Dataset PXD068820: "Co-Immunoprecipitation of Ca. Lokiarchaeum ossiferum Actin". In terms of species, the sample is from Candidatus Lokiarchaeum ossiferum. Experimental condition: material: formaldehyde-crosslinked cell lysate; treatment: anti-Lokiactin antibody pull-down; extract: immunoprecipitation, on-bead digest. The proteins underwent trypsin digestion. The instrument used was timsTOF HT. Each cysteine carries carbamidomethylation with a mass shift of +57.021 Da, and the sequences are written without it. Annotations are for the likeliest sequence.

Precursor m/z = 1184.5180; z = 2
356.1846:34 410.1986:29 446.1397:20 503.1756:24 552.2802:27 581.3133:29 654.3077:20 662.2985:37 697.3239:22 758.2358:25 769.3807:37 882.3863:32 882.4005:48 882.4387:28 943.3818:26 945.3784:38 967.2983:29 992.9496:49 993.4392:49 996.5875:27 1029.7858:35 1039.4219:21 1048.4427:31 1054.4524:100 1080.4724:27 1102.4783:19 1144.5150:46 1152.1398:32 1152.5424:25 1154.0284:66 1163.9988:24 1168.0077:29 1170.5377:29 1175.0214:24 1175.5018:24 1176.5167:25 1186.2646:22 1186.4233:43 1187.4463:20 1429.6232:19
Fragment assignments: y11 (1170.54) | y14 +DGS (1429.62) | b6 (552.28) | b10 (882.40) | b12 +GD (1054.45)
Peptide: APNTPASGAN(deam)GDGSM(ox)SQ(deam)TQSGSTVK 0.30 or APNTPASGAN(deam)GDGSM(ox)SQTQ(deam)SGSTVK 0.20 or none of these 0.50
The peaks do not settle the modification site.
Measured neutral mass: 2367.021 Da